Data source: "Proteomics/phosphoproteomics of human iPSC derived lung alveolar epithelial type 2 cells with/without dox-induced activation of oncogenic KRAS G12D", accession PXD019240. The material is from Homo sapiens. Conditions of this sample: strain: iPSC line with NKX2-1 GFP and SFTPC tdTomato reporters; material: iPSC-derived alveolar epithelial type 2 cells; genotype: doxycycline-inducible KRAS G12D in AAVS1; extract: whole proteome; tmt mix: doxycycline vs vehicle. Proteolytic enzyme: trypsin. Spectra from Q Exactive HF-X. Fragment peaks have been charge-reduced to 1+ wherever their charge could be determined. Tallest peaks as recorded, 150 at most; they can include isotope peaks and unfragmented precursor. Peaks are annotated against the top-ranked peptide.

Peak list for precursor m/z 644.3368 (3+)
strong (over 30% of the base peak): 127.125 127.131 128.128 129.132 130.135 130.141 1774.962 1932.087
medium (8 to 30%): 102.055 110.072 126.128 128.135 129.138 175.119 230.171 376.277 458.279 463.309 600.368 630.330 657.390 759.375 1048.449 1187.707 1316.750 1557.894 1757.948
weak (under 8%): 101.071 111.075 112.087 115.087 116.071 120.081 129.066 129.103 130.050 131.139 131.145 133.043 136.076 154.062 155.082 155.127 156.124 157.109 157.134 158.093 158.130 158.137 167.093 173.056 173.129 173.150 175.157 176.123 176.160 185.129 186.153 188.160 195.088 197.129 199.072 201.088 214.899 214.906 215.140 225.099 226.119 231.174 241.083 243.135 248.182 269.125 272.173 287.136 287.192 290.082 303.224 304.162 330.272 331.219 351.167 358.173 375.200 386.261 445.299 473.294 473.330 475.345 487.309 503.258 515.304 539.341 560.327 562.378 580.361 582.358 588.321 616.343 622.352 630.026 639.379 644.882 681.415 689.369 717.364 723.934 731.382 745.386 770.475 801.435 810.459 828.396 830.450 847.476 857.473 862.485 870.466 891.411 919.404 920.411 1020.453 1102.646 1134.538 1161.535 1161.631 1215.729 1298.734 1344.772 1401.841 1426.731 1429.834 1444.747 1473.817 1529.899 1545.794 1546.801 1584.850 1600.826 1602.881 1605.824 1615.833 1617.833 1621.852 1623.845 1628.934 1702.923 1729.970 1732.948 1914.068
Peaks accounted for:
376.277 y1
463.309 y2
600.368 y3
657.390 y4
770.475 y5
458.279 b1
515.304 b2
630.330 b3
759.375 b4
919.404 b5
1048.449 b6
1161.535 b7
445.299 y2-H2O
582.358 y3-H2O
639.379 y4-H2O
487.309 a2
731.382 a4
891.411 a5
1020.453 a6
102.055 Imm-E
110.072 Imm-H
133.043 Imm-C(cam)
230.171 intact tag
126.128 tag reporter
127.125 tag reporter
127.131 tag reporter
128.128 tag reporter
128.135 tag reporter
129.132 tag reporter
129.138 tag reporter
130.135 tag reporter
130.141 tag reporter
131.139 tag reporter
131.145 tag reporter
111.075 Imm-H isotope
231.174 intact tag isotope
920.411 b5 isotope
Hits:
#1 (+229.16)-K(+100.02)GDEC(+57.02)ELLGHSK(+229.16) [90%]
Modifications: a TMT 6/10/11-plex tag on the N-terminus, succinylation on K1, carbamidomethylation on C5 and a TMT 6/10/11-plex tag on K12
Elemental formula: C76[13C]8H137N19[15N]2O28S
Precursor mass error: +0.7 ppm
Source protein: Elongation factor Tu, mitochondrial (TUFM, P49411)
Measured neutral mass: 1929.989 Da